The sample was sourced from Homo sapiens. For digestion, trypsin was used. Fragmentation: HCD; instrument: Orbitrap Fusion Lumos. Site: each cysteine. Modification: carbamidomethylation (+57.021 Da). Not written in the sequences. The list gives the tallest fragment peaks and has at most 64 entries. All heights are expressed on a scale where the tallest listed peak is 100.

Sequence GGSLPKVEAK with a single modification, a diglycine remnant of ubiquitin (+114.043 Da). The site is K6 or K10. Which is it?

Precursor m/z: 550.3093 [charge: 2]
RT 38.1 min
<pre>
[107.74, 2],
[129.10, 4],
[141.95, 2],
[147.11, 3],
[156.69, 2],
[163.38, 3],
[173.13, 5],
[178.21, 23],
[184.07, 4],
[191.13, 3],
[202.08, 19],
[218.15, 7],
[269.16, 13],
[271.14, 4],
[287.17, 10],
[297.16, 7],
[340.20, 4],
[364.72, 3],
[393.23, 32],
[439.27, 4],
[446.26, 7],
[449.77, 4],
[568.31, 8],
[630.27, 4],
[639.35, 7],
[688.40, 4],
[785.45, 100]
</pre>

Placement on K6 fits y(1) at 147.11, y(2) at 218.15 and y(4) at 446.26; placement on K10 does not. The modification lies on K6, hence GGSLPK(gg)VEAK.

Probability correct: 99%
Fragment annotation:
  129.10 y(1)-H2O
  147.11 y(1)
  184.07 b(3)-H2O
  202.08 b(3)
  218.15 y(2)
  297.16 b(4)-H2O
  340.20 int(PK(gg))
  393.23 y(6) 2+
  439.27 int(PK(gg)V)
  446.26 y(4)
  449.77 y(7) 2+
  568.31 int(PK(gg)VE)
  639.35 int(PK(gg)VEA)
  688.40 y(5)
  785.45 y(6)